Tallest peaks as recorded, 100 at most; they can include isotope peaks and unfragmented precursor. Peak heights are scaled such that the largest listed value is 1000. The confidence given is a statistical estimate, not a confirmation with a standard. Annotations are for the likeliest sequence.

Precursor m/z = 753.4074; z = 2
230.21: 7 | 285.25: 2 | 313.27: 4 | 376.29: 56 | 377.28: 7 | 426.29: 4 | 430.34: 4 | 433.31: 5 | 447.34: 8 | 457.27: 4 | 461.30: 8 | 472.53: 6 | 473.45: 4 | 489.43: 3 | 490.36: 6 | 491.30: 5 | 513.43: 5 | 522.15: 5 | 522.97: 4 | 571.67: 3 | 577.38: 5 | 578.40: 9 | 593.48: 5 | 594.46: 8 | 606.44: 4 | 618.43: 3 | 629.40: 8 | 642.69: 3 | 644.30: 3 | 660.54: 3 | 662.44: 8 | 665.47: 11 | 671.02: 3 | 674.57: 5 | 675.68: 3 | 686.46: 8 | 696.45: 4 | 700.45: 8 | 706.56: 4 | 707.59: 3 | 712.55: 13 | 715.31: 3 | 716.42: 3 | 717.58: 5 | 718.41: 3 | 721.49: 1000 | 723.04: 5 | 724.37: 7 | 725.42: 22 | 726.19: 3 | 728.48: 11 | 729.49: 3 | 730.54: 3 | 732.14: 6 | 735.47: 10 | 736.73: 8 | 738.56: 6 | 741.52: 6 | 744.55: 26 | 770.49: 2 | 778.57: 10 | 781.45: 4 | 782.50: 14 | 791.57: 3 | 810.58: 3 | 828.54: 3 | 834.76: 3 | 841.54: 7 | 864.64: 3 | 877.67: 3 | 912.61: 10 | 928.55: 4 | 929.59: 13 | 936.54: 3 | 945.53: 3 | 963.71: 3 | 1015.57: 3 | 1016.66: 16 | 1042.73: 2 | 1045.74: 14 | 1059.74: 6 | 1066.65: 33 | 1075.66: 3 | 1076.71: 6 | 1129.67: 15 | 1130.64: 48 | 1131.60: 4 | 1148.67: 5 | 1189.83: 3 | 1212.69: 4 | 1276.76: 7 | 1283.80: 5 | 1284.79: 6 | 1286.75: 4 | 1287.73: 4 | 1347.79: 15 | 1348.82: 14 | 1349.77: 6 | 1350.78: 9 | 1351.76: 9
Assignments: 376.29: y1 | 725.42: y4 | 1130.64: b8 | 744.55: p-H2O++ | 1131.60: b8 M+1
Peptide candidates:
#1 [+229.1629]-M[+15.9949]LSFGFSDK[+229.1629] (90%)
Chemical formula: C63[13C]8H110N12[15N]2O19S; Monoisotopic mass: 1504.8001 Da; Intensity explained: 9%; Cleavages seen: 2 of 8; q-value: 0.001; Protein match: MORC family CW-type zinc finger protein 3 (MORC3, Q14149); Measured neutral mass: 1504.800 Da

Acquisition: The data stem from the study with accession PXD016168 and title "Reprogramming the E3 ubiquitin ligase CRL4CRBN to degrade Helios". The sample material stems from Homo sapiens. Sample details: run type: fraction series; strain: Jurkat; material: cells; health: T-cell acute lymphoblastic leukemia cell line; time: 4 hours; tmt channels: vehicle (DMSO) x3, ALV1 1 µM, ALV2 1 µM; fraction: 15. The proteins had been digested by trypsin. Data were collected with CID fragmentation on Orbitrap Fusion Lumos. The fragment scans are low resolution (about ±0.5 m/z).